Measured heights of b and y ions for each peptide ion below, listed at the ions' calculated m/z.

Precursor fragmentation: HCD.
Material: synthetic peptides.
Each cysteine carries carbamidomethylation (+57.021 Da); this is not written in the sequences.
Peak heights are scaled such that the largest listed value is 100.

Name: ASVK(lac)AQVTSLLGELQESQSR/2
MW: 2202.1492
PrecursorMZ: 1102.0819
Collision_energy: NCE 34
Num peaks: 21
175.119 36 y1
258.145 12 b3
262.151 18 y2
390.210 7 y3
458.261 40 b4
477.242 36 y4
529.298 16 b5
606.284 23 y5
657.357 11 b6
734.343 14 y6
756.425 10 b7
847.427 32 y7
976.469 16 y8
1033.491 100 y9
1146.575 57 y10
1259.659 20 y11
1346.691 37 y12
1447.739 63 y13
1546.807 21 y14
1674.866 9 y15
1745.903 12 y16

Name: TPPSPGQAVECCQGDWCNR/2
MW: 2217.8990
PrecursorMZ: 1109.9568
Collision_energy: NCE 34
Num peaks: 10
175.119 44 y1
199.108 47 b2
449.193 31 y3
635.272 100 y4
918.864 33 y15^2
1059.433 61 y18^2
1255.440 30 y9
1384.483 48 y10
1483.551 39 y11
1836.721 50 y15

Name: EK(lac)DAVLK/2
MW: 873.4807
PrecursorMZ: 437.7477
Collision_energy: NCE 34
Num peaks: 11
147.113 100 y1
260.197 83 y2
330.166 10 b2
359.265 17 y3
373.226 3 y6^2
430.302 23 y4
445.193 9 b3
516.230 7 b4
545.329 67 y5
615.298 3 b5
745.445 8 y6

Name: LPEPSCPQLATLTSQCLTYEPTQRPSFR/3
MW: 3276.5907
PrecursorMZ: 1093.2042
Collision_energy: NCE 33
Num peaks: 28
175.119 24 y1
211.144 23 b2
340.187 20 b3
437.239 2 b4
494.770 12 y8^2
506.272 12 y4
524.271 3 b5
684.302 7 b6
691.347 5 y11^2
891.933 5 y14^2
935.449 6 y15^2
985.973 13 y16^2
988.532 14 y8
1022.498 3 b9
1042.515 10 y17^2
1093.039 30 y18^2
1093.535 86 b10
1117.575 4 y9
1128.557 42 y19^2
1185.099 20 y20^2
1249.129 6 y21^2
1280.638 8 y10
1297.655 100 y22^2
1377.671 12 y23^2
1421.187 11 y24^2
1469.713 57 y25^2
1534.234 15 y26^2
1582.761 4 y27^2

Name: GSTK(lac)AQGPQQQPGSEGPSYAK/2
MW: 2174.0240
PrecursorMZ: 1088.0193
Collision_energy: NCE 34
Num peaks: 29
145.061 1 b2
147.113 2 y1
218.150 6 y2
381.213 4 y3
446.225 4 b4
468.245 2 y4
517.262 5 b5
565.298 8 y5
592.289 1 b11^2
622.320 26 y6
645.320 2 b6
702.342 3 b7
737.352 1 y14^2
751.362 6 y7
765.863 1 y15^2
829.892 1 y16^2
838.394 6 y8
895.416 7 y9
927.453 1 b9
992.468 100 y10
1055.512 2 b10
1120.527 5 y11
1183.570 2 b11
1248.585 4 y12
1376.644 1 y13
1473.697 11 y14
1530.718 19 y15
1658.777 3 y16
1729.814 2 y17

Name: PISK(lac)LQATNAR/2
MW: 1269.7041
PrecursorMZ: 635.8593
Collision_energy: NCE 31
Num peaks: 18
175.119 100 y1
211.144 13 b2
246.156 2 y2
298.176 11 b3
360.199 3 y3
387.217 3 y7^2
456.263 1 b8^2
461.247 4 y4
487.275 1 y8^2
498.292 6 b4
530.791 3 y9^2
532.284 12 y5
611.376 3 b5
660.342 17 y6
773.426 13 y7
973.543 9 y8
1060.575 33 y9
1173.659 2 y10

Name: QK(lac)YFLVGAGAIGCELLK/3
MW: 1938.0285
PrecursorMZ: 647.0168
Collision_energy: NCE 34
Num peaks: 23
147.113 35 y1
187.144 4 y3^2
260.197 22 y2
329.182 22 b2
331.681 6 y5^2
373.281 14 y3
376.703 9 b5^2
426.237 20 b6^2
454.747 52 b7^2
490.266 19 b8^2
492.245 22 b3
502.324 12 y4
518.777 19 b9^2
639.314 44 b4
719.376 24 y6
752.398 100 b5
851.466 26 b6
908.488 58 b7
960.518 25 y9
979.525 5 b8
1036.546 10 b9
1088.577 8 y11
1107.583 10 b10

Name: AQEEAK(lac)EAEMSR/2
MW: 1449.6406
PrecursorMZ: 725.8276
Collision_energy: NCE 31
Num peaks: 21
175.119 23 y1
200.103 100 b2
262.151 18 y2
329.146 32 b3
393.191 22 y3
458.188 13 b4
461.719 5 y7^2
497.237 2 y8^2
522.234 19 y4
529.225 8 b5
561.758 1 y9^2
593.271 37 y5
690.309 4 y11^2
722.314 60 y6
729.341 2 b6
922.430 45 y7
929.421 1 b8
993.467 67 y8
1122.510 44 y9
1251.552 66 y10
1379.611 1 y11

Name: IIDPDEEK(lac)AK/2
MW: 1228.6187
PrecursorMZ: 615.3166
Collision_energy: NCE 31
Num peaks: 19
147.113 30 y1
218.150 7 y2
227.175 43 b2
342.202 25 b3
396.193 1 y6^2
418.266 16 y3
439.255 1 b4
444.719 47 y7^2
502.233 5 y8^2
506.745 3 b8^2
542.264 2 b9^2
547.309 13 y4
554.282 1 b5
676.351 7 y5
791.378 18 y6
888.431 100 y7
1003.458 65 y8
1083.520 1 b9
1116.542 6 y9

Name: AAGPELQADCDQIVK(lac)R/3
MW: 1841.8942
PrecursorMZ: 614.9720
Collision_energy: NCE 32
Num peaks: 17
143.081 6 b2
175.119 96 y1
200.103 19 b3
237.655 10 y3^2
297.156 8 b4
375.235 51 y2
426.198 20 b5
474.303 100 y3
495.755 4 y7^2
539.282 23 b6
587.388 57 y4
652.817 1 y10^2
667.341 22 b7
715.446 10 y5
738.378 16 b8
773.880 2 y12^2
853.405 17 b9

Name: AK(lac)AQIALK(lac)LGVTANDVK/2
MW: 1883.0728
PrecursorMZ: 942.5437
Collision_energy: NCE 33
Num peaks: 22
147.113 15 y1
246.181 16 y2
272.160 100 b2
343.198 59 b3
361.208 5 y3
471.256 29 b4
475.251 17 y4
546.288 26 y5
584.340 23 b5
647.336 45 y6
655.377 14 b6
746.404 16 y7
768.461 9 b7
803.426 85 y8
916.510 70 y9
968.578 4 b8
1116.626 61 y10
1229.710 49 y11
1300.747 87 y12
1413.831 24 y13
1541.890 7 y14
1612.927 16 y15

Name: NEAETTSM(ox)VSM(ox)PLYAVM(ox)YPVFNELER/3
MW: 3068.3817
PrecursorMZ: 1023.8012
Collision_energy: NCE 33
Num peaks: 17
175.119 32 y1
244.093 39 b2
304.162 4 y2
315.130 21 b3
417.246 9 y3
444.173 10 b4
502.264 9 y8^2
646.268 5 b6
660.331 13 y5
807.400 23 y6
906.468 11 y7
979.404 4 b9
1003.521 100 y8
1166.584 32 y9
1213.471 8 b11
1313.615 9 y22^2
1313.620 9 y10